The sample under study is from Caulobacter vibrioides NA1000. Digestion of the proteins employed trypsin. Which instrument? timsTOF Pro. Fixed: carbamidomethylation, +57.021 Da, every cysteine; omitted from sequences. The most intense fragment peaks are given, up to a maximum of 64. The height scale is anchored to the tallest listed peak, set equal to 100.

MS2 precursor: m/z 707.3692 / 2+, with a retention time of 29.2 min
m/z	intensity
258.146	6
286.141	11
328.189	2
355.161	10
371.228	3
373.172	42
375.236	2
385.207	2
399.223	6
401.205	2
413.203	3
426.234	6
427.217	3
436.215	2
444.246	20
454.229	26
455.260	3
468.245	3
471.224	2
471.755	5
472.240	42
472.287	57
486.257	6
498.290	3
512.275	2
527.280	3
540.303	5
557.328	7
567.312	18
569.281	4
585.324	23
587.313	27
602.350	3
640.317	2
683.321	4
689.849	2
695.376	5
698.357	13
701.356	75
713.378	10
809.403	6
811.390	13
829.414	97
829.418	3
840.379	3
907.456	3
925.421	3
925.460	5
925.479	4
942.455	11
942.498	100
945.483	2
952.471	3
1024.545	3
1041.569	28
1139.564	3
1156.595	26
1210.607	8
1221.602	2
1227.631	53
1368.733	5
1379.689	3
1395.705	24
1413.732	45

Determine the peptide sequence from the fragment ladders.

With m/z 707.3692 and charge 2+, the precursor has a neutral mass of 1412.724 Da.

y ladder, starting at 19.018 for water plus a proton, read from the C-terminus:
y ion 375.236: +356.218 = unidentified residues
y ion 472.287: +97.051 = P
y ion 587.313: +115.026 = D
y ion 701.356: +114.043 = N
y ion 829.418: +128.062 = Q
y ion 942.498: +113.080 = L/I
y ion 1041.569: +99.071 = V
y ion 1156.595: +115.026 = D
y ion 1227.631: +71.036 = A
From the last y ion to the intact peptide (MH+): 186.10 = a gap that fits S + V (order open)

b ladder, starting at 1.007 for a proton, read from the N-terminus:
b ion 258.146: +257.139 = a gap that fits E + K, or R + T (order open)
b ion 373.172: +115.026 = D
b ion 472.240: +99.068 = V
b ion 585.324: +113.084 = L/I
b ion 713.378: +128.054 = Q
b ion 942.455: +229.077 = a gap that fits D + N (order open)

Putting the steps together: [186.10]ADVLQNDP[356.218]. This is not a full sequence. L stands for leucine or isoleucine, which have the same mass.

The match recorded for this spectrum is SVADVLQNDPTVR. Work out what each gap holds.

The gap of 186.10 is SV, calculated 186.100.
The gap of 356.218 is TVR, calculated 356.217.
Calculated mass 1412.726 Da; observed 1412.724 Da.

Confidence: 0.99
Explained peaks:
- 258.146: b3
- 286.141: internal VAD
- 328.189: internal DVL
- 355.161: b4-18
- 373.172: b4
- 375.236: y3
- 385.207: internal VADV
- 399.223: internal ADVL
- 413.203: internal DPTV
- 444.246: a5
- 454.229: b5-18
- 455.260: y4-17
- 471.755: y8(2+)
- 472.240: b5
- 472.287: y4
- 512.275: y9-18(2+)
- 557.328: a6
- 567.312: b6-18
- 585.324: b6
- 587.313: y5
- 695.376: b7-18
- 698.357: p-18(2+)
- 701.356: y6
- 713.378: b7
- 829.418: y7
- 925.421: b9-17
- 925.479: y8-17
- 942.455: b9
- 942.498: y8
- 1024.545: y9-17
- 1041.569: y9
- 1139.564: y10-17
- 1156.595: y10
- 1210.607: y11-17
- 1221.602: b12-18
- 1227.631: y11
- 1413.732: p